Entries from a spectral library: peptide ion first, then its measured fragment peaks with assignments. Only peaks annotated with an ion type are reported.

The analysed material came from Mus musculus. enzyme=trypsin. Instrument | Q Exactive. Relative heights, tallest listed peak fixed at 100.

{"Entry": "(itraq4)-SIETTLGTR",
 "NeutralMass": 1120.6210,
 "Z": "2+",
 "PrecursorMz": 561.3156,
 "ions": [[145.108,79.4,"intact tag"],[158.092,26.2,"y(1)-NH3"],[175.119,100.0,"y(1)"],[204.145,24.8,"a(1)"],[232.141,66.3,"b(1)"],[316.161,21.3,"y(3)-NH3"],[317.230,14.6,"a(2)"],[333.188,22.8,"y(3)"],[345.226,21.4,"b(2)"],[446.272,60.6,"y(4)"],[474.267,31.6,"b(3)"],[547.320,18.6,"y(5)"],[552.314,20.2,"p-H2O++"],[557.303,15.3,"b(4)-H2O"],[648.367,70.8,"y(6)"],[658.353,22.2,"b(5)-H2O"],[777.410,65.1,"y(7)"],[890.494,79.5,"y(8)"]]}
Probability correct: 0.99

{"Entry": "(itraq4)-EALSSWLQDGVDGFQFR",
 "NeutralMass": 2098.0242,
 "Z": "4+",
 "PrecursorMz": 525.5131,
 "ions": [[101.071,13.0,"imm Q"],[120.081,100.0,"imm F"],[145.109,23.3,"intact tag"],[158.092,16.5,"y(1)-NH3"],[159.092,94.6,"imm W"],[175.119,55.3,"y(1)"],[274.152,16.8,"b(1)"],[301.116,15.5,"int(QDG)"],[322.187,46.1,"y(2)"],[345.190,35.3,"b(2)"],[430.281,20.1,"a(3)"],[433.218,21.7,"y(3)-NH3"],[450.245,75.5,"y(3)"],[458.274,62.4,"b(3)"],[527.295,26.1,"b(4)-H2O"],[545.309,19.3,"b(4)"],[597.315,28.7,"y(4)"],[614.327,59.8,"b(5)-H2O"],[632.337,47.8,"b(5)"],[654.336,80.6,"y(5)"],[751.359,16.9,"y(6)-H2O"],[769.362,84.8,"y(6)"],[790.427,15.9,"a(6)"],[800.407,34.0,"b(6)-H2O"],[818.420,19.9,"b(6)"],[925.459,16.5,"y(8)"]]}
Probability correct: 0.99

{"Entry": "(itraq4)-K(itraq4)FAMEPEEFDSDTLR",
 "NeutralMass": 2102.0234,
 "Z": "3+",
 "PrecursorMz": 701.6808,
 "ions": [[120.081,38.6,"imm F"],[145.108,59.3,"intact tag"],[175.119,79.6,"y(1)"],[199.108,31.9,"int(EP-CO)"],[227.103,43.7,"int(EP)"],[282.691,20.0,"b(2)++"],[318.209,100.0,"b(3)++"],[356.145,21.1,"int(EPE)"],[383.730,27.6,"b(4)++"],[389.250,59.6,"y(3)"],[448.251,39.3,"b(5)++"],[496.778,25.6,"b(6)++"],[591.310,81.7,"y(5)"],[635.413,52.2,"b(3)"],[706.337,38.6,"y(6)"],[766.455,28.7,"b(4)"],[853.405,41.5,"y(7)"],[895.497,33.2,"b(5)"],[982.448,44.5,"y(8)"],[1111.491,24.1,"y(9)"],[1208.544,35.8,"y(10)"]]}
Probability correct: 0.99

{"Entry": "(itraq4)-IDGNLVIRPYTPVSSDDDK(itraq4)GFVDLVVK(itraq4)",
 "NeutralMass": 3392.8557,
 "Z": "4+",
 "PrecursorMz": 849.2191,
 "ions": [[145.108,44.6,"intact tag"],[230.198,9.6,"a(1)"],[258.193,12.0,"b(1)"],[291.215,100.0,"y(1)"],[362.171,8.5,"int(PYT)"],[373.220,22.5,"b(2)"],[390.283,71.4,"y(2)"],[489.352,20.2,"y(3)"],[513.315,12.0,"b(8)++"],[544.285,37.0,"b(4)"],[602.436,38.2,"y(4)"],[629.376,12.3,"a(5)"],[646.913,42.0,"y(9)++"],[657.370,34.1,"b(5)"],[693.897,8.5,"b(11)++"],[704.427,17.1,"y(10)++"],[717.463,17.9,"y(5)"],[756.438,22.8,"b(6)"],[761.941,8.6,"y(11)++"],[816.532,8.8,"y(6)"],[869.523,8.0,"b(7)"],[931.483,23.6,"b(23)+++"],[1004.545,7.7,"y(16)++"],[1020.623,13.1,"y(8)"]]}
Probability correct: 0.99